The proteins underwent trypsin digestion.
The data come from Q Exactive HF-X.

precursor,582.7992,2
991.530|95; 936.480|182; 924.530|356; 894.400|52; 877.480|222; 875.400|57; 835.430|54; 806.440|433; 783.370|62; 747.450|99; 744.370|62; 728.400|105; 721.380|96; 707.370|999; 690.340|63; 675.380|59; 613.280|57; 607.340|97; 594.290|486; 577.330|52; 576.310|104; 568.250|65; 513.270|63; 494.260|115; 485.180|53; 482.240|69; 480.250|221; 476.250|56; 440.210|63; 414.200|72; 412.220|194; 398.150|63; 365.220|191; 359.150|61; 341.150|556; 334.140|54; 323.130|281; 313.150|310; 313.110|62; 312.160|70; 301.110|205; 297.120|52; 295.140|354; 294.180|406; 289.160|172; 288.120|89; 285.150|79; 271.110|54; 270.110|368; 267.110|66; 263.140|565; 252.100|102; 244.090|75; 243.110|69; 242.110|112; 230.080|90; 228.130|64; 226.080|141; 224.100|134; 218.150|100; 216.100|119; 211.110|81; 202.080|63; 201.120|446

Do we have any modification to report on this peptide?
Modifications to report: none.

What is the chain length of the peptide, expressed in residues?
The peptide has 11 residues.

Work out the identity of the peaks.
707.370 → y6
341.150 → b4-H2O
594.290 → y5
806.440 → y7
294.180 → y2
270.110 → b3-H2O
877.480 → y8
480.250 → y4
288.120 → b3
414.200 → int INGE
690.340 → y6-NH3
440.210 → b5-H2O
359.150 → b4
334.140 → int GEF

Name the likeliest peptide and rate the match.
{"EGTAVINGEFK": 0.99}

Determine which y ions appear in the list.
y2, y4, y5, y6, y7 and y8.